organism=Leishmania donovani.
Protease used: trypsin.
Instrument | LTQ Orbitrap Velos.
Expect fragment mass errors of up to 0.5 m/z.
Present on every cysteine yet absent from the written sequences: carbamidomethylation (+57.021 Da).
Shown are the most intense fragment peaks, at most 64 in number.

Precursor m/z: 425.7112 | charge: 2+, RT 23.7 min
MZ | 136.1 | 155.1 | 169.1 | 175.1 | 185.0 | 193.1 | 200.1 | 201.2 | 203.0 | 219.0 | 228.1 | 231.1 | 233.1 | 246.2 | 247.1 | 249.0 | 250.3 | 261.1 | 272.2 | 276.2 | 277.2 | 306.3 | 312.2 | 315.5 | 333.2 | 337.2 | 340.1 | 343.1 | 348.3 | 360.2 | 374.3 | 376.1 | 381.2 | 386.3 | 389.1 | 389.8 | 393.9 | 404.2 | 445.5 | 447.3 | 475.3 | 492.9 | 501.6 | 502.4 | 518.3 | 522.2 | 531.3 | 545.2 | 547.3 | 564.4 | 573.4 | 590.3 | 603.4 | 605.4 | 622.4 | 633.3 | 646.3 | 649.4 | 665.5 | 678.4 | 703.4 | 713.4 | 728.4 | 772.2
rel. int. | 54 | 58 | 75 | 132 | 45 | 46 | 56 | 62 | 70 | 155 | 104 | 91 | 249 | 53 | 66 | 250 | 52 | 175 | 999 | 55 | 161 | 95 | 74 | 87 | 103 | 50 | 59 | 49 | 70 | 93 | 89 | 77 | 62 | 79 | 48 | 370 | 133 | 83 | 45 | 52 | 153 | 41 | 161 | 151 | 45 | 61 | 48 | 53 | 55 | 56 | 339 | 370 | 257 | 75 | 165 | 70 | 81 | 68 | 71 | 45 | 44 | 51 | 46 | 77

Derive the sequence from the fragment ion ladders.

Precursor: m/z 425.7112; charge: 2+; neutral mass: 849.408 Da.

With water plus a proton (19.018) as the starting point, the y ladder from the C-terminus reads:
y1 175.1: +156.1 = R
y2 246.2: +71.1 = A
y3 333.2: +87.0 = S
y4 404.2: +71.0 = A
y5 475.3: +71.1 = A
y6 590.3: +115.0 = D
y7 703.4: +113.1 = L/I
Beyond the last y ion, up to the whole peptide (MH+): 147.0 = a gap consistent with F, or M(+15.99)

b fragments, read from the N-terminus, starting with one proton (1.007):
b2 261.1: +260.1 = a gap that may be E + M, or F + L/I, or L/I + M(+15.99), or P + Y (this step gives no order)
b3 376.1: +115.0 = D
b4 447.3: +71.2 = A
b5 518.3: +71.0 = A
b6 605.4: +87.1 = S
Subtract the last b ion from the whole peptide (MH+, less water): 227.0 = a gap that may be A + R, or K/Q + V, or L/I + N (this step gives no order)

What the steps support is [147.0 Da]LDAASAR; they leave the rest open. Any L could be I.

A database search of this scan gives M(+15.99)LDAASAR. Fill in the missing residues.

The gap of 147.0 is M(+15.99), calculated 147.035.
The whole peptide comes to 849.401 Da, against 849.408 measured.

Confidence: 0.99
Peak labels:
y1 +R: 175.1
y2 +A: 246.2
y3 +S: 333.2
y4 +A: 404.2
y5 +A: 475.3
y6 +D: 590.3
y7 +L: 703.4
b2 +M(+15.99)L: 261.1
b3 +D: 376.1
b4 +A: 447.3
b5 +A: 518.3
b6 +S: 605.4
y2-H2O: 228.1
y4-H2O: 386.3
a2: 233.1